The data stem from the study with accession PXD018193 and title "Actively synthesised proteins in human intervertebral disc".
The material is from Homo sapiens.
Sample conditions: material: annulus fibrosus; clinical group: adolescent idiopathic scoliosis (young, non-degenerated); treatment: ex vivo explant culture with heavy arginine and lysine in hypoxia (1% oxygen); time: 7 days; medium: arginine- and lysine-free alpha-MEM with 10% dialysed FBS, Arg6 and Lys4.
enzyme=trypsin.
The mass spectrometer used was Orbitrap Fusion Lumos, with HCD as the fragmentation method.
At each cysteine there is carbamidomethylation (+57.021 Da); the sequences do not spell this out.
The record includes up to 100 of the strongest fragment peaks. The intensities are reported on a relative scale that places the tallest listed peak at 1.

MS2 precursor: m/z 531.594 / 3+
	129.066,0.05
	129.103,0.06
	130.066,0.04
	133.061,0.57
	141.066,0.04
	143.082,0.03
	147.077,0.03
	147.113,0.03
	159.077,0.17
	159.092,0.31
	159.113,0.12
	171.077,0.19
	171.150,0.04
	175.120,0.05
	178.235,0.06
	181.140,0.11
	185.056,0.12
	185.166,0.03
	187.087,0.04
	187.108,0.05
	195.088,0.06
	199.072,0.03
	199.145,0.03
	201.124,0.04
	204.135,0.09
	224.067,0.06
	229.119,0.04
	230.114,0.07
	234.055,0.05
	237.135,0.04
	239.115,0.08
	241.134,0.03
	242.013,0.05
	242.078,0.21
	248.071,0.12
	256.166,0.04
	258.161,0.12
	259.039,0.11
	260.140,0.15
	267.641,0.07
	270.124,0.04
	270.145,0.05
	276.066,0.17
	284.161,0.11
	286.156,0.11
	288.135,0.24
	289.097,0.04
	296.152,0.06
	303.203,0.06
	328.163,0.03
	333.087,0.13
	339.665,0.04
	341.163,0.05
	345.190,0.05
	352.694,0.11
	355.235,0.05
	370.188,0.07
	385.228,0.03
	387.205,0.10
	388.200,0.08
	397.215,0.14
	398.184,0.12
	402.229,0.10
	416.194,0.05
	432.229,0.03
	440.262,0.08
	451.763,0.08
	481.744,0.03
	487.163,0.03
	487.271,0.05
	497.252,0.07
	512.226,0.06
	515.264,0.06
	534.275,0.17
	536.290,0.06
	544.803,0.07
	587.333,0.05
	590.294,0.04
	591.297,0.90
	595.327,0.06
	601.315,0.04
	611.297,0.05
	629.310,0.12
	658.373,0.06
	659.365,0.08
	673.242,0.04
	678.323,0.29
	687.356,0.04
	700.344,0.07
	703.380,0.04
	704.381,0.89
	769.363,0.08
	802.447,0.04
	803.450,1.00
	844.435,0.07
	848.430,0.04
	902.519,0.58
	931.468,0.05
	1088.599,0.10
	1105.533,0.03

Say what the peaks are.
181.140: y1 +R(+6.02) | 397.215: y3 +SE | 534.275: y4 +H | 267.641: y4^2 | 591.297: y5 +G | 296.152: y5^2 | 704.381: y6 +L | 352.694: y6^2 | 803.450: y7 +V | 402.229: y7^2 | 902.519: y8 +V | 451.763: y8^2 | 1088.599: y9 +W | 544.803: y9^2 | 595.327: y10^2 +T | 276.066: b2 +DC | 333.087: b3 +G | 687.356: y6-NH3 | 536.290: y9-NH3^2 | 487.163: b5-H2O | 673.242: b6-H2O | 248.071: a2 | 129.066: GA internal | 171.150: VV-CO internal | 195.088: GH internal | 199.145: VV internal | 230.114: GAT internal | 258.161: WV-CO internal | 260.140: TW-CO internal | 270.124: TW-H2O internal | 286.156: WV internal | 288.135: TW internal | 289.097: CGA internal | 385.228: WVV internal | 387.205: TWV internal | 416.194: GATW internal | 159.092: immonium W

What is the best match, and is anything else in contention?
DCGATWVVLGHSER(+6.02) (confidence 0.99)

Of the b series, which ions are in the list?
b2 and b3.